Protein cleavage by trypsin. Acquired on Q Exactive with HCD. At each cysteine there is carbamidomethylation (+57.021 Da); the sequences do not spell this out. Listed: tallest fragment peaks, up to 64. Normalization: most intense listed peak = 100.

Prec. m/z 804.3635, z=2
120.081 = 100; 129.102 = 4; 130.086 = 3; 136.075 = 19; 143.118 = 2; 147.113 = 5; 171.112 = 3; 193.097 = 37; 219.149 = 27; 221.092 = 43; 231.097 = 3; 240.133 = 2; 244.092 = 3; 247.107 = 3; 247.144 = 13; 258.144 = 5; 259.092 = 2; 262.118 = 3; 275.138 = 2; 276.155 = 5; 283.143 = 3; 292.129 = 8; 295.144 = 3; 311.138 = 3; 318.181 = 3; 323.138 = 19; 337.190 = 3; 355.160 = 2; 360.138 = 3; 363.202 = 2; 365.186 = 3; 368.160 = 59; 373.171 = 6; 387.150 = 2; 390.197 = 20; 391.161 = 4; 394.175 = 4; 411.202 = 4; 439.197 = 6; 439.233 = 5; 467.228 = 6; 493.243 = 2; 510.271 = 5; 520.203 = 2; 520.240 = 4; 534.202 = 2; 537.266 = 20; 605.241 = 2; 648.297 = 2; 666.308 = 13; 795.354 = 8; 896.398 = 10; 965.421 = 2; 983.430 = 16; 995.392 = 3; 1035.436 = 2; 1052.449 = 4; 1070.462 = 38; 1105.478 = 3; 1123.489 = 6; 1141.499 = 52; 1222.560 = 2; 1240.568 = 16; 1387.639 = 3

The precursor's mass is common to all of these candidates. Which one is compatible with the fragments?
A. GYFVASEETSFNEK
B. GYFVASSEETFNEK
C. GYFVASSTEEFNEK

GYFVASSTEEFNEK, option C.

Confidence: 99%
Peak annotations:
120.081,F immonium
129.102,y1-H2O
130.086,y1-NH3
136.075,Y immonium
143.118,internal VA-CO
147.113,y1
171.112,internal VA
193.097,a2
219.149,internal FV-CO
221.092,b2
231.097,internal TE
244.092,internal NE
247.144,internal FV
258.144,y2-H2O
259.092,internal EE
262.118,internal FN
276.155,y2
283.143,internal YF-CO
311.138,internal YF
318.181,internal FVA
360.138,internal TEE
368.160,b3
373.171,y3-NH3
390.197,y3
391.161,internal EFN
439.233,a4
467.228,b4
520.203,internal EEFN
520.240,y4-NH3
537.266,y4
648.297,y5-H2O
666.308,y5
795.354,y6
896.398,y7
965.421,y8-H2O
983.430,y8
1052.449,y9-H2O
1070.462,y9
1123.489,y10-H2O
1141.499,y10
1222.560,y11-H2O
1240.568,y11
1387.639,y12